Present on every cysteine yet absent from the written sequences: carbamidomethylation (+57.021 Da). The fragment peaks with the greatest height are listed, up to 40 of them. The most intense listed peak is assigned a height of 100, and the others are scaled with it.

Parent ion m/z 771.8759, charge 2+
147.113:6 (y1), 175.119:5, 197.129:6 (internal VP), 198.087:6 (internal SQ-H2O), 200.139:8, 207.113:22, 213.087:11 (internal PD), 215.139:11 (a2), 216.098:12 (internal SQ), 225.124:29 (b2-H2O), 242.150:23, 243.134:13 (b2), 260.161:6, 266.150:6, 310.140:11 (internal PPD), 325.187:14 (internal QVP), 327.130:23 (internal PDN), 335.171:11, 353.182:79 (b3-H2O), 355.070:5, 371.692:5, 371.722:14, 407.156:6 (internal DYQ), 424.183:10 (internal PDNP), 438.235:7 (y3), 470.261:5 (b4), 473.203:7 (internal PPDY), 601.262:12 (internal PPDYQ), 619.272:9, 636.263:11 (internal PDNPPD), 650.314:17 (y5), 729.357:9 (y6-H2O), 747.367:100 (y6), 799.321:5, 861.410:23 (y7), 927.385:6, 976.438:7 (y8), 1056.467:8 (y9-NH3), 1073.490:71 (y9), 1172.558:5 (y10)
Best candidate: [+42.0106]-LSQVPDNPPDYQK
How sure: near certain
Calculated monoisotopic mass: 1541.7362 Da
Backbone bonds with an ion: 9 of 12
Protein match: Lanosterol synthase (LSS, P48449)
Order not shown by the fragments: L1-S2, P9-D10, Y11-Q12

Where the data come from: The sample is from Homo sapiens. Sample details: clinical group: histologically normal; time: fetal; material: ovary; extract: SDS-PAGE gel protein fractionation; method: gel fractionation, LTQ Orbitrap Velos; fraction: 10. The digestion used trypsin. Fragmentation was done with HCD.